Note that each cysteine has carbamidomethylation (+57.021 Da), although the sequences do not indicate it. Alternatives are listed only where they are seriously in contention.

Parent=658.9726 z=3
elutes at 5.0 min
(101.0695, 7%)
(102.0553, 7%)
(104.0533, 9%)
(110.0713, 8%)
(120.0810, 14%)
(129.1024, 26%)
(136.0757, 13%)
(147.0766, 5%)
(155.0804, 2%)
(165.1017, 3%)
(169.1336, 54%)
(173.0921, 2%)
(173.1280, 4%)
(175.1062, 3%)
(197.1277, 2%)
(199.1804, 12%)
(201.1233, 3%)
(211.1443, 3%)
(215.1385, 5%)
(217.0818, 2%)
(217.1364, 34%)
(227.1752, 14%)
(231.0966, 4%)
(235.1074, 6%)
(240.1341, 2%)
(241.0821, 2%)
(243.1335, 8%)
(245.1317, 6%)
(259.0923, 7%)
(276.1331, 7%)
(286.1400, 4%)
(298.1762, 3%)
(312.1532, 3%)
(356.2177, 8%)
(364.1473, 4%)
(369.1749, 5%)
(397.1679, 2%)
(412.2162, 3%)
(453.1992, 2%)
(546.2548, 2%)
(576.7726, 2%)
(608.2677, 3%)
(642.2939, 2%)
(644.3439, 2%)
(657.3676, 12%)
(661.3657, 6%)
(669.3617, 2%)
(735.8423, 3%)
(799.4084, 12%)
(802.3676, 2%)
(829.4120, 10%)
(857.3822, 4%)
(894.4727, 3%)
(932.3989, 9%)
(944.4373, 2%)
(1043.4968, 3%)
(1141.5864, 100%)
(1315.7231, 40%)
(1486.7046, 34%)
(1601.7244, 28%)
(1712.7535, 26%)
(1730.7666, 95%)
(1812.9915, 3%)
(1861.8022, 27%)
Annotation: 546.2548 y6, 799.4084 y8, 1141.5864 y10, 1486.7046 y13, 1601.7244 y14, 1730.7666 y15, 1861.8022 y16, 245.1317 b2, 217.0818 y2-NH3, 1712.7535 y15-H2O, 857.3822 y15-NH3 2+, 217.1364 a2, 155.0804 int. PG, 231.0966 int. TE, 101.0695 imm Q, 102.0553 imm E, 104.0533 imm M
Candidate: LMEDTEDWRPRPGTGQS
Est. probability: 90%
Other possibilities: n/a
PTMs: none
Backbone bonds with an ion: 7 of 16
Protein: PDZ and LIM domain protein 7 (Pdlim7, Q3TJD7)
Residues: 148-164
Species: Mus musculus
Neutral mass: 1973.896 Da

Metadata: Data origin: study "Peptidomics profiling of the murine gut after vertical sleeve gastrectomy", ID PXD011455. This sample is of Mus musculus origin. The study asks whether raised plasma GLP-1 and PYY after bariatric surgery come from changes in gut hormone production. Peptides were profiled in stomach, intestinal regions and pancreas of mice after vertical sleeve gastrectomy or sham surgery. The sample: extract: 80% acetonitrile supernatant, HLB solid phase extraction, reduced and alkylated peptides. Enzyme field: none; sample not digested. Acquisition instrument: Q Exactive.